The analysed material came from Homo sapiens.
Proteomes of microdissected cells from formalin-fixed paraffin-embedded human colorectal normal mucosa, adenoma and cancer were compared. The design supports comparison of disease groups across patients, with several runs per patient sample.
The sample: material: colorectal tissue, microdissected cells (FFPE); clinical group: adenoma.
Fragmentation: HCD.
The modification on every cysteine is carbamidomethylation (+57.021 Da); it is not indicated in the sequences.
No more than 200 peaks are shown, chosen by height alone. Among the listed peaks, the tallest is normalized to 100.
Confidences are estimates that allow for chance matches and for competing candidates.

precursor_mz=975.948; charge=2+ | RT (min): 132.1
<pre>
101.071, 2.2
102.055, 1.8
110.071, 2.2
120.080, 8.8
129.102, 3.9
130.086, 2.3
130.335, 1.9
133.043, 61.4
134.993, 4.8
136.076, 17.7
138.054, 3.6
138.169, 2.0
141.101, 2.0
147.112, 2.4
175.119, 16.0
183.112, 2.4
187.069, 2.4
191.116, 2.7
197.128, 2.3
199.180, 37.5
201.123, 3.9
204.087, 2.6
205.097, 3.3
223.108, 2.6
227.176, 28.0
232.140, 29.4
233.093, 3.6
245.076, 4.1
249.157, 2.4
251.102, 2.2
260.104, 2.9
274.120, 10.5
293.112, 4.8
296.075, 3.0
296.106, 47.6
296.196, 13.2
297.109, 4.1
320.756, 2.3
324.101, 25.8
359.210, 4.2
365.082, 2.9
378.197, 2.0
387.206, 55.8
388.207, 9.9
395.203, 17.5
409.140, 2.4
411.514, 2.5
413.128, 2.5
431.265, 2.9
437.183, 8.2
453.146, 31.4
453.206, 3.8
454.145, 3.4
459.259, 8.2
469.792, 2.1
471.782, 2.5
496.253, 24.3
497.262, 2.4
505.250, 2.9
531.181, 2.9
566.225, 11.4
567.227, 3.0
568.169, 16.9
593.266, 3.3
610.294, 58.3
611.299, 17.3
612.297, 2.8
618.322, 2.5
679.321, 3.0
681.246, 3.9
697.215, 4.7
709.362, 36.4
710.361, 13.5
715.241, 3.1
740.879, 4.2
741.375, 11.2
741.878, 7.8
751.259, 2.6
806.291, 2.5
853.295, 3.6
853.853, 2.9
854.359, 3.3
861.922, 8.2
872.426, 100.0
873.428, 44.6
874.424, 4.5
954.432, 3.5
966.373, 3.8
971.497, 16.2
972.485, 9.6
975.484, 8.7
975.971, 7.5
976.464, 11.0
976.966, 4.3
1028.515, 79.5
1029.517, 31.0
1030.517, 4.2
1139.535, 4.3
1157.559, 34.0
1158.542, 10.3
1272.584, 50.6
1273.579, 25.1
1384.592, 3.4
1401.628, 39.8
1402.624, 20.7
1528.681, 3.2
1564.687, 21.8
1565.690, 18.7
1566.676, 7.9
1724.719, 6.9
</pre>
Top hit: LLCYEDEGVYVNTYGR 99%
Molecular formula: C86H127N21O29S | Matched intensity: 81% | Bonds covered: 14 of 15 | Neutral mass: 1949.881 Da | Residues whose order the peaks leave open: none
Annotation: E immonium 102.055, C(cam) immonium 133.043, Y immonium 136.076, y1 175.119, int(EG) 187.069, a2 199.180, b2 227.176, y2 232.140, int(ED) 245.076, int(LC) 274.120, int(YE) 293.112, int(CY-CO) 296.106, int(CY-CO) M+1 297.109, int(CY) 324.101, a3 359.210, b3 387.206, b3 M+1 388.207, y3 395.203, int(LCY) 437.183, int(CYE) 453.146, int(CYE) M+1 454.145, y4 496.253, int(LCYE) 566.225, int(LCYE) M+1 567.227, int(CYED) 568.169, y5-NH3 593.266, y5 610.294, y5 M+1 611.299, y5 M+2 612.297, y6 709.362, y6 M+1 710.361, y14-H2O^2+ 853.853, y14-H2O^2+ M+1 854.359, y7 872.426, y7 M+1 873.428, y7 M+2 874.424, y8 971.497, y9 1028.515, y9 M+1 1029.517, y9 M+2 1030.517, y10 1157.559, y11 1272.584, y11 M+1 1273.579, y12-NH3 1384.592, y12 1401.628, y12 M+1 1402.624, y13 1564.687, y13 M+1 1565.690, y14 1724.719